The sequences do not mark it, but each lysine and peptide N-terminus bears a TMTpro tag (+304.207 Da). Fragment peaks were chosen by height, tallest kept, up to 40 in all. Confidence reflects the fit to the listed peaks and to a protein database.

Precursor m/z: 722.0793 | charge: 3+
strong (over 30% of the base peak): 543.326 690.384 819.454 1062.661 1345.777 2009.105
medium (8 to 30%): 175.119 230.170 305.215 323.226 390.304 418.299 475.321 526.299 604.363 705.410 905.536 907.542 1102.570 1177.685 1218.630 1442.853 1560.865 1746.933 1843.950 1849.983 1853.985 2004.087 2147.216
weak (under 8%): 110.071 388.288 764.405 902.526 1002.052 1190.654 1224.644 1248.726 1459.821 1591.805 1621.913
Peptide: LGETNPADSKPGTIR - 99%
Formula: C81[13C]14H160N22[15N]4O30
Calculated monoisotopic mass: 2163.2145 Da
Explained intensity: 54%
Bond coverage: 10 of 14
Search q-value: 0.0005
Order not shown by the fragments: S9-K10, P11-I14
Fragment ions:
mz,ion
175.119,y1
305.215,intact tag
390.304,a1
418.299,b1
475.321,b2
526.299,y5-NH3
543.326,y5
604.363,b3
705.410,b4
819.454,b5
1062.661,y7
1102.570,b8
1177.685,y8
1248.726,y9
1345.777,y10
1459.821,y11
1560.865,y12
1621.913,b10
1746.933,y14

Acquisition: Sample organism: Mus musculus. Sample details: strain: C57BL/6J; genotype: wild type; mixed in run: ages 6, 15, 24 and 30 months. The digest was prepared with trypsin. Spectra from Orbitrap Fusion Lumos.